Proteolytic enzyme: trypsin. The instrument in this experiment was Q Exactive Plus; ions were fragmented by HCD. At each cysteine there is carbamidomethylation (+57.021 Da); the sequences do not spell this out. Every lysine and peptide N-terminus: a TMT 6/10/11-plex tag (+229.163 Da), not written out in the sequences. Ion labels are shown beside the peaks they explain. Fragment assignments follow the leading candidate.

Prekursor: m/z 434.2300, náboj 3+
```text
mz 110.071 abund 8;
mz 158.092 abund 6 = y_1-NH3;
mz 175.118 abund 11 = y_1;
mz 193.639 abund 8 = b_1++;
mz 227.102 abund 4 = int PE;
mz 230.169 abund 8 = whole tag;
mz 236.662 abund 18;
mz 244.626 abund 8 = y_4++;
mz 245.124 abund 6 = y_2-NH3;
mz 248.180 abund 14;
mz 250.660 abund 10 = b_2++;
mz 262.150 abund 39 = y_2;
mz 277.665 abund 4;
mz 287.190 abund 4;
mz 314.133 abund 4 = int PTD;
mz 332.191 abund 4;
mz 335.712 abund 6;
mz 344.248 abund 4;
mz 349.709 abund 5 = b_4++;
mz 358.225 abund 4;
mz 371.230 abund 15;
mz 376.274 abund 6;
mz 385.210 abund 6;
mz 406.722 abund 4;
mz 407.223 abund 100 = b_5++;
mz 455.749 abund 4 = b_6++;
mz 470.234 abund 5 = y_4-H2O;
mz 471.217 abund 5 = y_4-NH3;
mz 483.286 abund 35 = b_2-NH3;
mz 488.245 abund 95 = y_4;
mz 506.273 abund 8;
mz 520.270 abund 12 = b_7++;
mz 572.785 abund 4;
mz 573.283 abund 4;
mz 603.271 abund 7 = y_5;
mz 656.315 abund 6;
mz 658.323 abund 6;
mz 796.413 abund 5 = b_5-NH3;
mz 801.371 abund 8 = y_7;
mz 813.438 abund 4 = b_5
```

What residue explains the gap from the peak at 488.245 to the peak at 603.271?
Gap of 115.026 observed, consistent with residue mass 115.027 for aspartate (D).

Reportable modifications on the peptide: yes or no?
None to report.

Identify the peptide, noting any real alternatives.
RNPTDPESR [99%]

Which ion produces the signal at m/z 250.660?
The peak at m/z 250.660 is b_2++: the first 2 residues (RN), charge 2+.

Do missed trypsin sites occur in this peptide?
The chain stayed uncut after R1, which makes 1.